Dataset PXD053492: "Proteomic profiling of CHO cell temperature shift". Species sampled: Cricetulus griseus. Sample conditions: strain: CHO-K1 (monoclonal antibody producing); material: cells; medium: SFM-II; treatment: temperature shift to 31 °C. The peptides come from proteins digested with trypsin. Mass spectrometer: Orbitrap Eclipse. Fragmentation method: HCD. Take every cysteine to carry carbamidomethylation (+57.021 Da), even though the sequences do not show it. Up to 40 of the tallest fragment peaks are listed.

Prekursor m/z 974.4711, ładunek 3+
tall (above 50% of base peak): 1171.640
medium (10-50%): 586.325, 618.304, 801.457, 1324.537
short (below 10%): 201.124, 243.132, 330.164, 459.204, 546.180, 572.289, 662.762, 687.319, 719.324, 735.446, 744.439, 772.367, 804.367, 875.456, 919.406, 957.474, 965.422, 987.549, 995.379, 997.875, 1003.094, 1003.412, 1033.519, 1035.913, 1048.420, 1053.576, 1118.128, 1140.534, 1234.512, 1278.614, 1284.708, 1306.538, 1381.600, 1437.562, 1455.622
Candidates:
1) SIEELDCSFNEIEALPSSVGQLTNIR (90%)
Chemical formula: C124H201N33O46S
Theoretical neutral mass: 2920.4124 Da
Precursor mass error: -7.2 ppm
Share of listed intensity explained: 58%
Backbone bonds with an ion: 11 of 25
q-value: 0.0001
Precursor neutral mass: 2920.391 Da
Explained peaks:
ion	m/z
y(11)	1171.640
y(11)²⁺	586.325
y(7)	801.457
b(11)	1324.537
b(2)	201.124
internal IE	243.132
b(4)	459.204
b(3)	330.164
b(6)	687.319
b(5)	572.289
y(6)	744.439
y(9)	987.549
b(11)-H2O	1306.538
y(12)	1284.708